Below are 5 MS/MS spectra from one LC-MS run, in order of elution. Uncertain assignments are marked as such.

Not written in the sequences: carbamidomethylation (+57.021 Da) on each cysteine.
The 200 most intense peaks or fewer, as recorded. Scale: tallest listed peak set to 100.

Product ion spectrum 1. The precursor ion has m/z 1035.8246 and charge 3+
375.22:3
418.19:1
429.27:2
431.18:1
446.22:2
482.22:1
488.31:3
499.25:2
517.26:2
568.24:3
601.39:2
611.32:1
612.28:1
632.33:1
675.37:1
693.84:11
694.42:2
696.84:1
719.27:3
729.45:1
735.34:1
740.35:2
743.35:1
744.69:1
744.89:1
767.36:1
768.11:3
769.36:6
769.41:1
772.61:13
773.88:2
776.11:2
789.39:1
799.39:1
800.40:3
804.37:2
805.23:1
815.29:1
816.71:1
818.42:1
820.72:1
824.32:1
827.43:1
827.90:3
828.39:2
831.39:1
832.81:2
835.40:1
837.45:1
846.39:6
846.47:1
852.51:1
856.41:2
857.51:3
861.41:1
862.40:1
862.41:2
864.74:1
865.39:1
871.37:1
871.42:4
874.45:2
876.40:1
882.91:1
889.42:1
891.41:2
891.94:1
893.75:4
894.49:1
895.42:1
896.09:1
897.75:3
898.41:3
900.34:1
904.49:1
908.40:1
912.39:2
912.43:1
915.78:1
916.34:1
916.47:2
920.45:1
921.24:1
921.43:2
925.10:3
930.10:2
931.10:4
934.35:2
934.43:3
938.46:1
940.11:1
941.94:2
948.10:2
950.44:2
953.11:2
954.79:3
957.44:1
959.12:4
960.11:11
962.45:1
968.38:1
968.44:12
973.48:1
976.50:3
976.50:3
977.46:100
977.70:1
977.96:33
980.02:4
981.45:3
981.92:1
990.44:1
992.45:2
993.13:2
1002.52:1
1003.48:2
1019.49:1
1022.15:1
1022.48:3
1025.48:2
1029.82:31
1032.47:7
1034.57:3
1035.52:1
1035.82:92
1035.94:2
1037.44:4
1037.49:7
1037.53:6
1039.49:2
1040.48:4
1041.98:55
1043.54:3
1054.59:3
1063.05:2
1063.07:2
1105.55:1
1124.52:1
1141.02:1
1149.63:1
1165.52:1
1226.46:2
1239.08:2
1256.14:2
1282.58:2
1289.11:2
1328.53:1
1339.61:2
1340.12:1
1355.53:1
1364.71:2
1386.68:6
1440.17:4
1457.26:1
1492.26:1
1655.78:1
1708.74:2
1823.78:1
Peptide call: no reliable match

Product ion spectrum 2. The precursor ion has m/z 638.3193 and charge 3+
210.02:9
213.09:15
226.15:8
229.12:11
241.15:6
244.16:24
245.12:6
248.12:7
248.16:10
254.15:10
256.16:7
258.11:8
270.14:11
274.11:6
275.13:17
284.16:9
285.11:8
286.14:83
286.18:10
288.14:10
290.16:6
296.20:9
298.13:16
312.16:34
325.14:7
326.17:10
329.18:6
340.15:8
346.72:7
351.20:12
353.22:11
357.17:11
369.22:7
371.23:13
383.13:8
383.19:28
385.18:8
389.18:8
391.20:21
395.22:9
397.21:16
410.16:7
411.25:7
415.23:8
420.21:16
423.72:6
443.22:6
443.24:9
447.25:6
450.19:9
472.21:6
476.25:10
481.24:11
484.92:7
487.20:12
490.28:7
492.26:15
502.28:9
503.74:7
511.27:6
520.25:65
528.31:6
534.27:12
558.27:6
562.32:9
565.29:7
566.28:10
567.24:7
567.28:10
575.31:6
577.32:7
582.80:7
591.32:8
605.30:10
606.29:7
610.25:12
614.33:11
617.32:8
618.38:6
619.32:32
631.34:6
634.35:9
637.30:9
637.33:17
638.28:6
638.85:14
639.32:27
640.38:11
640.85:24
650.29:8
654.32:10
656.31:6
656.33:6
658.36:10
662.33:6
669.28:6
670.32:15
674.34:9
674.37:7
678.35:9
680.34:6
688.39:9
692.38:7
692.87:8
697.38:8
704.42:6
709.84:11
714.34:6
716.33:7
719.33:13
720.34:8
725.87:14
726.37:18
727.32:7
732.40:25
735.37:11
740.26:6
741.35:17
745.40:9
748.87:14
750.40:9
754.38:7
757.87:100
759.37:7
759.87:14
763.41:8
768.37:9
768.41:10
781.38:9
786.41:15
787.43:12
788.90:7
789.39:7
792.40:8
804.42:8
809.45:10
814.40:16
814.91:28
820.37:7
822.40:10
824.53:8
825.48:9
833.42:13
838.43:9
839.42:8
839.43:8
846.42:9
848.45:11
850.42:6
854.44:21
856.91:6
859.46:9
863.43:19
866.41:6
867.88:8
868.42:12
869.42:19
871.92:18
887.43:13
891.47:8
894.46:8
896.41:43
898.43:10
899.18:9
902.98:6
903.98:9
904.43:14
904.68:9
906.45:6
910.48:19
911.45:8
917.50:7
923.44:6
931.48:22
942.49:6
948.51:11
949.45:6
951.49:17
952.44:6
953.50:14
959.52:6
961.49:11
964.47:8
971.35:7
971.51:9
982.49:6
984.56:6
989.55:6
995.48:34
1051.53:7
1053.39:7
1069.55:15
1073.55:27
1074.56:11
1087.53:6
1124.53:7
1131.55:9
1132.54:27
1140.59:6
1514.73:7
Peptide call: GIDIPDVAHVINYDM[+15.9949]PK (confidence 99%)
Fragment matches: 226.15 [y2-H2O], 244.16 [y2], 286.14 [b3], 326.17 [int DIP], 391.20 [y3], 520.25 [int PDVAH], 669.28 [y5], 719.33 [y6-CH4SO], 725.87 [y13-CH4SO++], 726.37 [y13-CH4SO++ iso1], 757.87 [y13++], 814.40 [y14++], 814.91 [y14++ iso1], 871.92 [y15++], 896.41 [y7], 931.48 [y8-CH4SO], 995.48 [y8], 1132.54 [y9], 1514.73 [y13]

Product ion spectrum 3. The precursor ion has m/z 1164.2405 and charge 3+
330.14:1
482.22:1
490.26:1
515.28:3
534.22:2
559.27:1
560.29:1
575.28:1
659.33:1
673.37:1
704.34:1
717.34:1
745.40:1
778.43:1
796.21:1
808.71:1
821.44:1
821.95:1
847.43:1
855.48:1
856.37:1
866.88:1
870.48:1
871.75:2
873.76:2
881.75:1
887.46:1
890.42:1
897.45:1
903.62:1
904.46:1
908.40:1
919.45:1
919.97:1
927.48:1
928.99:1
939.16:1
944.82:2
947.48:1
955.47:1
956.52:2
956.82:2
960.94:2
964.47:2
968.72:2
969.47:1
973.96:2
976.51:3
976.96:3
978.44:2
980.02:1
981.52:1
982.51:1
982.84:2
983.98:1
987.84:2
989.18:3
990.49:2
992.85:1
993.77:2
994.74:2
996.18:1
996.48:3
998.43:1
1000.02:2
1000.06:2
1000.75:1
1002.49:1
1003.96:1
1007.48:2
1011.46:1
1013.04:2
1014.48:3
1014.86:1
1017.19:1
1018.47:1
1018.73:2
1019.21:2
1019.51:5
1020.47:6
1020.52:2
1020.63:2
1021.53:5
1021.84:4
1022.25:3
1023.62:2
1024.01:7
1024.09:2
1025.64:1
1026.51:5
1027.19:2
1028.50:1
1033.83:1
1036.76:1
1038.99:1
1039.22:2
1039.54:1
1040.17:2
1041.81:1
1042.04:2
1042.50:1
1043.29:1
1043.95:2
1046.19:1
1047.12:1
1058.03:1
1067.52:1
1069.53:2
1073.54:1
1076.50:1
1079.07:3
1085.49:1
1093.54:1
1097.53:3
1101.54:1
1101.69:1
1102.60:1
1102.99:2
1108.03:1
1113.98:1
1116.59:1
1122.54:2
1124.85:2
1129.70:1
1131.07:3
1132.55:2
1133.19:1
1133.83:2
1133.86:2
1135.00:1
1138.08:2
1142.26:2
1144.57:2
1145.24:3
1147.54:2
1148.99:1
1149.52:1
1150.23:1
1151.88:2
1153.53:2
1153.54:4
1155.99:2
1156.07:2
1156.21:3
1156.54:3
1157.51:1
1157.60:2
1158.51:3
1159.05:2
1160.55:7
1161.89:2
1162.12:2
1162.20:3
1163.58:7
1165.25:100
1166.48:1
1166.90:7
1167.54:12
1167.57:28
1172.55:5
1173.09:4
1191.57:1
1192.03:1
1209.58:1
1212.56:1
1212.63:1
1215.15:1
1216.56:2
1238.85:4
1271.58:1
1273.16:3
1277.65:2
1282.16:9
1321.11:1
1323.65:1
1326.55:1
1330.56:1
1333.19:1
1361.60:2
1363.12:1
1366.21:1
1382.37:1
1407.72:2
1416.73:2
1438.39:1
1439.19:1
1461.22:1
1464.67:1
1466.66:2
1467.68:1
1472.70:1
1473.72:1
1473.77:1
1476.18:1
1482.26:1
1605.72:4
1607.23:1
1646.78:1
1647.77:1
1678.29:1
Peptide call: none found

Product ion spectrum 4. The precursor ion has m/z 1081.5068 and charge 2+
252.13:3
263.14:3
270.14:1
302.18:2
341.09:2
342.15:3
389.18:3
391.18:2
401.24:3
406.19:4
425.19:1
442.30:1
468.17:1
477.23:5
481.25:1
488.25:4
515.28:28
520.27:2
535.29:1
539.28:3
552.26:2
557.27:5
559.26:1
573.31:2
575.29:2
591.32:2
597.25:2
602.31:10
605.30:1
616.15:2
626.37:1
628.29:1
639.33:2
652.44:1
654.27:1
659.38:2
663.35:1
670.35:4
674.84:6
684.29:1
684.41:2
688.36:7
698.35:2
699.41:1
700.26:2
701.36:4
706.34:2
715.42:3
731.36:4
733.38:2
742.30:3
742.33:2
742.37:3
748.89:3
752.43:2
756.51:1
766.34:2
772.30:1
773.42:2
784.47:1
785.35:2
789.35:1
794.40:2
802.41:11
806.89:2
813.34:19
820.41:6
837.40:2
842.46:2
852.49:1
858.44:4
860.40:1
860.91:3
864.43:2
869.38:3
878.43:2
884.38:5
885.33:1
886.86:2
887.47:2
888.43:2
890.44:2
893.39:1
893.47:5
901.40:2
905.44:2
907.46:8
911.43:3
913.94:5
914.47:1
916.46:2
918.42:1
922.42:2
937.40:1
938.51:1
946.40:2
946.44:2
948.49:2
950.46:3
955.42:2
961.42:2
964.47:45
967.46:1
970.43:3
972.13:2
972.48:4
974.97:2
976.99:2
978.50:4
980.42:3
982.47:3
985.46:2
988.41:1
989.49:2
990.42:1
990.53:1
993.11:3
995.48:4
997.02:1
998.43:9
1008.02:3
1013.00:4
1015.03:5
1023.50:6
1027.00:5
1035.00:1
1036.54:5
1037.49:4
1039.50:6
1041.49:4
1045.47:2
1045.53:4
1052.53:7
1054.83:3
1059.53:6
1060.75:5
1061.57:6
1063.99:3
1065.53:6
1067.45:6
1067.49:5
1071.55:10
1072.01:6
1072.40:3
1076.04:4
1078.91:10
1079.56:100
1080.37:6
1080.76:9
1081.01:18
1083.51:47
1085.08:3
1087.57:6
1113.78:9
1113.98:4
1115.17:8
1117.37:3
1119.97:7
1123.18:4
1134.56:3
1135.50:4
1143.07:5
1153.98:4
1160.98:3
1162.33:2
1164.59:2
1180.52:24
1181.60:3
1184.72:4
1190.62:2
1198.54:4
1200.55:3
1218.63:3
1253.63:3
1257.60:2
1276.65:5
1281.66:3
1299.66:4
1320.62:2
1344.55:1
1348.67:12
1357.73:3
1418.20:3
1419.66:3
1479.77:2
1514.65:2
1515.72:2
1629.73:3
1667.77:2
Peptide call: unassigned

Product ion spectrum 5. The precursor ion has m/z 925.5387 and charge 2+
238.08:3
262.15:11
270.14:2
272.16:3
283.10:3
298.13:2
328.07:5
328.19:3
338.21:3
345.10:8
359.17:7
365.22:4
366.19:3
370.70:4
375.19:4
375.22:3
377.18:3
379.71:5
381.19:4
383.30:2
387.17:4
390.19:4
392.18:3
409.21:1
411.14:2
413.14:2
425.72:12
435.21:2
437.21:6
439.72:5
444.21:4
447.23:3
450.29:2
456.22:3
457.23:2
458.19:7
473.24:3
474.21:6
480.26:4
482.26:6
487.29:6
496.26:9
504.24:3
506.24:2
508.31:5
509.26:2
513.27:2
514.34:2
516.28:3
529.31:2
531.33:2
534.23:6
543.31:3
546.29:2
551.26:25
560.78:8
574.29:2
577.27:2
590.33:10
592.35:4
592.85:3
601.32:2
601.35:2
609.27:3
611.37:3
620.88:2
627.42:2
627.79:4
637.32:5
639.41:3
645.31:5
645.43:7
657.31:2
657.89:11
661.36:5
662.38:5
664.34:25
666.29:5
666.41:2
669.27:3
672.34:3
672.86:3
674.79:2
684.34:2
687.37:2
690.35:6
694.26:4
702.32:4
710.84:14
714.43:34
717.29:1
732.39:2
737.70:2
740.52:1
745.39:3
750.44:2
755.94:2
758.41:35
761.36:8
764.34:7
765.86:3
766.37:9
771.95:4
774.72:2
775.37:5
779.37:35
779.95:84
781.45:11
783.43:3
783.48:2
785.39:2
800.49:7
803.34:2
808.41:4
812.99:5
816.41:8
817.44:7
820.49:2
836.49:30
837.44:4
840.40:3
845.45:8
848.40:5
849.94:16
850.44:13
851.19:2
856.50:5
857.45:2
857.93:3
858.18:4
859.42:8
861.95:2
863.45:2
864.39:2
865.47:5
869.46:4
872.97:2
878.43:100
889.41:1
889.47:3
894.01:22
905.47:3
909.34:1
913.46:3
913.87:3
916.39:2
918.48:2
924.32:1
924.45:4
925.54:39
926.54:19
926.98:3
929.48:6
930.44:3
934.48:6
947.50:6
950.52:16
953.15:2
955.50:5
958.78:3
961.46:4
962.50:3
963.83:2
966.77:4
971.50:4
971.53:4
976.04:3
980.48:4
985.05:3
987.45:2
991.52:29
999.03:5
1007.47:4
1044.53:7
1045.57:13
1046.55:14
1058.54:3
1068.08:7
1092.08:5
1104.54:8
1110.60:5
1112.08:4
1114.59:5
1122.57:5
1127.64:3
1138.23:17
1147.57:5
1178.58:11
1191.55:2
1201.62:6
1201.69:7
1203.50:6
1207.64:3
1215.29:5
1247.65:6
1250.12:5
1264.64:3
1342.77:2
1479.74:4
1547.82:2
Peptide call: [-17.0265]-QLLIGTIGDQILALDKR (confidence 35%)
Fragment matches: 338.21 [b3], 508.31 [b5], 531.33 [y4], 925.54 [precursor++], 1342.77 [y12]

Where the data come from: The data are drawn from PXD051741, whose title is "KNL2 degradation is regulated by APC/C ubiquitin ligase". In terms of species, the sample is from Arabidopsis thaliana. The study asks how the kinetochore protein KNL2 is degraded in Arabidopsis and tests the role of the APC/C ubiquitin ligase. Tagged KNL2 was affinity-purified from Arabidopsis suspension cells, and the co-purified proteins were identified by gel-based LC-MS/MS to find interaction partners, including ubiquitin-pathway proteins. Sample conditions: extract: IgG bead affinity purification, in-gel tryptic digest. Proteins were cut into peptides with trypsin. The mass spectrometer was maXis.